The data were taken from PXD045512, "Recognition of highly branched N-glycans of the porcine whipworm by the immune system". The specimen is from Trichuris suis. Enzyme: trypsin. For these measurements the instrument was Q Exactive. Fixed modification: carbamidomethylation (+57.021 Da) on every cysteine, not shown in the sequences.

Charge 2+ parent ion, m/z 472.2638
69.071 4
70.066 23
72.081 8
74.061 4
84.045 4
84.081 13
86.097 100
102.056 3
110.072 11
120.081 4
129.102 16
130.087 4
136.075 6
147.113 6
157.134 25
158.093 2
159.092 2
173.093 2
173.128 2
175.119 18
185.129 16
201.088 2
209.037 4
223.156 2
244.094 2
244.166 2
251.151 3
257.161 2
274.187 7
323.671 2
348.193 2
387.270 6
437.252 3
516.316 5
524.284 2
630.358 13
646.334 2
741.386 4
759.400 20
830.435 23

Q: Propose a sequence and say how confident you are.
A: IAENELVR
Probability correct: 99%
Other contenders: none found

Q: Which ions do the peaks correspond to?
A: 72.081 imm. V, 84.045 imm. E-H2O, 86.097 imm. L/I, 102.056 imm. E, 157.134 a2, 158.093 y1-NH3, 173.093 int. AE-CO, 175.119 y1, 185.129 b2, 201.088 int. AE, 244.094 int. EN, 257.161 y2-NH3, 274.187 y2, 387.270 y3, 516.316 y4, 630.358 y5, 741.386 y6-H2O, 759.400 y6, 830.435 y7

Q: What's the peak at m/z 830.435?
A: Ion y7 is the peak at m/z 830.435: the last 7 residues (AENELVR), charge 1+.

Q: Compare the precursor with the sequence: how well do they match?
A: m/z calculated: 472.2640. Resulting error: -0.4 ppm.

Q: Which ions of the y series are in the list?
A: y1, y2, y3, y4, y5, y6 and y7.

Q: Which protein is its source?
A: BTB domain-containing protein (M514_01308, A0A085NS36), residues 320 to 327 (other genes whose proteins hold it: 1).